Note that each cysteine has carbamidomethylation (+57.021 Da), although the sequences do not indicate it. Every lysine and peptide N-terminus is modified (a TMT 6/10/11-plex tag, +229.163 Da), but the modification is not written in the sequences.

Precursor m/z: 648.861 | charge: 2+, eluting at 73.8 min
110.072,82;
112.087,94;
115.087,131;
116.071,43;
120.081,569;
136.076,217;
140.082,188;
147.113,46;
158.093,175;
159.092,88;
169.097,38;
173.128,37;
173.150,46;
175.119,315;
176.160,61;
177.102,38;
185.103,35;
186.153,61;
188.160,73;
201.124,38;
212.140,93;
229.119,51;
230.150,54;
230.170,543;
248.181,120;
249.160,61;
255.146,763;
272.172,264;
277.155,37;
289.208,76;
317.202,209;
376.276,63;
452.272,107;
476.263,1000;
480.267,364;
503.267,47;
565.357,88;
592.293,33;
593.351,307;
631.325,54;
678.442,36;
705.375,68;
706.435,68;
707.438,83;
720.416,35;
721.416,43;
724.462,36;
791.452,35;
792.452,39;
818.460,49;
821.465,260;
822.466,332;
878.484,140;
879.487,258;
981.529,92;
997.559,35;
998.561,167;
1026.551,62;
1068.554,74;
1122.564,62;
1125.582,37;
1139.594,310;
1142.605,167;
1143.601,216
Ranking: {"SYILDGFPR": "near certain"}
PTMs: only the fixed ones; Calculated monoisotopic mass: 1295.7077 Da; Intensity explained: 61%; Bonds covered: 8 of 8; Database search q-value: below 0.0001; Source protein: GTP:AMP phosphotransferase, mitochondrial (Ak3, Q9VGU6); Location: 84-92; Species: Drosophila melanogaster; Observed mass: 1295.707 Da
Fragment annotation: {"y_1": 175.119, "y_2": 272.172, "y_4": 476.263, "b_1": 317.202, "b_2": 480.267, "b_3": 593.351, "b_4": 706.435, "b_5": 821.465, "b_6": 878.484, "y_1-NH3": 158.093, "y_2-NH3": 255.146, "a_1": 289.208, "a_2": 452.272, "a_3": 565.357, "a_4": 678.442, "internal-LD-CO": 201.124, "internal-LD": 229.119, "internal-YI-CO": 249.160, "internal-YI": 277.155, "imm(R-NH3)": 112.087, "imm(F)": 120.081, "imm(Y)": 136.076, "whole tag": 230.170}

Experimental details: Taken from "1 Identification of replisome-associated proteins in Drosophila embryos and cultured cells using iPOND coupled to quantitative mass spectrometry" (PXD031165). Sample organism: Drosophila melanogaster. EdU pulse (about 10 min) or thymidine chase (30 min), formaldehyde fixation, click biotinylation, streptavidin capture; trypsin digestion, TMT10plex labelling, MudPIT LC-MS/MS on Exploris 480 (embryos) or Q Exactive HF (S2 cells), Proteome Discoverer search results. The proteins were cleaved with trypsin. MS2 fragmentation method: HCD.